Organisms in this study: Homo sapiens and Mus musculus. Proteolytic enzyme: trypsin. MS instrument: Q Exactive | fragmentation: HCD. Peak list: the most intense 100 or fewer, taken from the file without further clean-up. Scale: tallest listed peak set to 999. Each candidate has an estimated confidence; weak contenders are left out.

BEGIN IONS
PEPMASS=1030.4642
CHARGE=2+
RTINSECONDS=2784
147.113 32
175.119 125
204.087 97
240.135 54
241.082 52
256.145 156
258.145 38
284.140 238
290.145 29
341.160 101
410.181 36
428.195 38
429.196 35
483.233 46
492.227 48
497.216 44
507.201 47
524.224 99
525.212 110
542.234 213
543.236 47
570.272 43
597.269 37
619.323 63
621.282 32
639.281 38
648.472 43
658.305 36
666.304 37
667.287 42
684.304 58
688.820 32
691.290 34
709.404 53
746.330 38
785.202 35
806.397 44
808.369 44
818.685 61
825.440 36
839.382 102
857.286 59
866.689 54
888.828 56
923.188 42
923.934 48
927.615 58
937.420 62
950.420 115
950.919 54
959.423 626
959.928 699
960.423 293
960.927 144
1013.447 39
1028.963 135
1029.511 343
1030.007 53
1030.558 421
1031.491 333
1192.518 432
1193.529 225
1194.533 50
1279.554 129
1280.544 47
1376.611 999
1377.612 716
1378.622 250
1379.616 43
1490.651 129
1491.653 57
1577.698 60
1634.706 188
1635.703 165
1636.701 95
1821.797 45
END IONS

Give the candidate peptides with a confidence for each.
AAPWGSNPSPSAESTQAMDR, 0.99

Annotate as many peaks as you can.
{"175.119": "y(1)", "240.135": "b(3)", "256.145": "internal PW-CO", "284.140": "internal PW", "290.145": "y(2)", "341.160": "internal PWG", "428.195": "internal PWGS", "483.233": "b(5)", "492.227": "y(4)", "542.234": "internal PWGSN", "543.236": "internal PWGSN iso1", "570.272": "b(6)", "666.304": "b(7)-H2O", "667.287": "b(7)-NH3", "684.304": "b(7)", "688.820": "y(13)^2", "808.369": "y(7)", "937.420": "y(8)", "950.420": "y(18)-H2O^2", "950.919": "y(18)-H2O^2 iso1", "959.423": "y(18)^2", "959.928": "y(18)^2 iso1", "960.423": "y(18)^2 iso2", "960.927": "y(18)^2 iso3", "1192.518": "y(11)", "1193.529": "y(11) iso1", "1194.533": "y(11) iso2", "1279.554": "y(12)", "1376.611": "y(13)", "1377.612": "y(13) iso1", "1378.622": "y(13) iso2", "1379.616": "y(13) iso3", "1490.651": "y(14)", "1491.653": "y(14) iso1", "1577.698": "y(15)", "1634.706": "y(16)", "1635.703": "y(16) iso1", "1636.701": "y(16) iso2"}

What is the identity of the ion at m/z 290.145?
The annotation at m/z 290.145 is y(2), which stands for the last 2 residues (DR), charge 1+.

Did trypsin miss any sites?
There are none.

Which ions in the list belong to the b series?
b3, b5, b6 and b7.

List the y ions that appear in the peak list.
y1, y2, y4, y7, y8, y11, y12, y13, y14, y15, y16 and y18.